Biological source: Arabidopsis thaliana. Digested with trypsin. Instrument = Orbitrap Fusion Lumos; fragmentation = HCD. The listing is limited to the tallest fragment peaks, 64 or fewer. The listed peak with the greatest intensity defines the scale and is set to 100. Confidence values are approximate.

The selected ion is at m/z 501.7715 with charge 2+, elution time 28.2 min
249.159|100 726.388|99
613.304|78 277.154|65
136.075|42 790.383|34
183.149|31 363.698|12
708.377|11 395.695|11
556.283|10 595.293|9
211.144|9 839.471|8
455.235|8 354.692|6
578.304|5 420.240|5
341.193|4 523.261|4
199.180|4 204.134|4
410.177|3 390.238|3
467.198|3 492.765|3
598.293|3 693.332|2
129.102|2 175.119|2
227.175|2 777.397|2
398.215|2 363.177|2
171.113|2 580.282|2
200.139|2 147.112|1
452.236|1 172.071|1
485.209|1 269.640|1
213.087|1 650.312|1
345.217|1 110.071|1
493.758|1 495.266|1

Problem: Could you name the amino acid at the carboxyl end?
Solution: K (lysine).

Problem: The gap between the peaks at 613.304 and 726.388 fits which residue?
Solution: Here the gap is 113.084, a match for leucine or isoleucine (L/I) with its residue mass of 113.084.

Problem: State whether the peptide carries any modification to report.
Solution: Nope.

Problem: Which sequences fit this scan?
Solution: {"YLIGTGGHGK": "99%"}

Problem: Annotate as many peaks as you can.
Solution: 249.16: a2; 726.39: y8; 613.30: y7; 277.15: b2; 136.08: imm. Y; 363.70: y8++; 708.38: y8-H2O; 556.28: y6; 595.29: y7-H2O; 839.47: y9; 455.24: y5; 354.69: y8-H2O++; 420.24: y9++; 341.19: y3; 199.18: int. LI-CO; 204.13: y2; 390.24: b3; 492.77: parent-H2O++; 129.10: y1-H2O; 227.18: int. LI; 398.22: y4; 171.11: int. IG; 147.11: y1; 269.64: y6-H2O++; 110.07: imm. H

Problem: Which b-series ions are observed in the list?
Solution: b2 and b3.

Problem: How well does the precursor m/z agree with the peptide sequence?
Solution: m/z calculated: 501.7720. Resulting error: -1.0 ppm.

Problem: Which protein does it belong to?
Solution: MDIS1-interacting receptor like kinase 2 (MIK2, Q8VZG8), residues 779 to 788; it is shared, with other genes numbering 4.